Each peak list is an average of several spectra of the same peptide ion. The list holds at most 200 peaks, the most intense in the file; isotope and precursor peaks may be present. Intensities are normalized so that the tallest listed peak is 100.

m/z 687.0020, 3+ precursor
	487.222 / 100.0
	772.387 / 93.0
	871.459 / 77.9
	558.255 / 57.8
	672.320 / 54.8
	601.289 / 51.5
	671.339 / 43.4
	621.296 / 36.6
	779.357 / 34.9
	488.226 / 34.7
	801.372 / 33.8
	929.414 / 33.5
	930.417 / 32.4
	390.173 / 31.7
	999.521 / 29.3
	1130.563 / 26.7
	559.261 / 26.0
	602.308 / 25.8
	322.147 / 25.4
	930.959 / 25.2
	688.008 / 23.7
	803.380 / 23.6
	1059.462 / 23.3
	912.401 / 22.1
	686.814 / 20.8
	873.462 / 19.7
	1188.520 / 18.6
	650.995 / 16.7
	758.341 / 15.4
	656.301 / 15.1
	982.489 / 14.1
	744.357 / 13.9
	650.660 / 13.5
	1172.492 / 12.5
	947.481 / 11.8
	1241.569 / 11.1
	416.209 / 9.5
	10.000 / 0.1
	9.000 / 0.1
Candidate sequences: {"SQLSNAAEQMQVTLAPHSF": "99%"}
Mods: none
Matched intensity: 74%
Fragment annotation: 487.222: y4 | 772.387: y7 | 871.459: y8 | 558.255: y5 | 672.320: b7 | 601.289: b6 | 671.339: y6 | 621.296: y11-NH3 2+ | 488.226: y4 isotope | 801.372: b8 | 929.414: b9 | 930.417: b9 isotope | 390.173: y3 | 999.521: y9 | 1130.563: y10 | 559.261: y5 isotope | 322.147: int(PHS) | 912.401: b9-NH3 | 1188.520: b11 | 982.489: y9-NH3 | 1241.569: y11-NH3 | 416.209: b4

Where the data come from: The sample material stems from Zea mays. Precursors were fragmented using CID.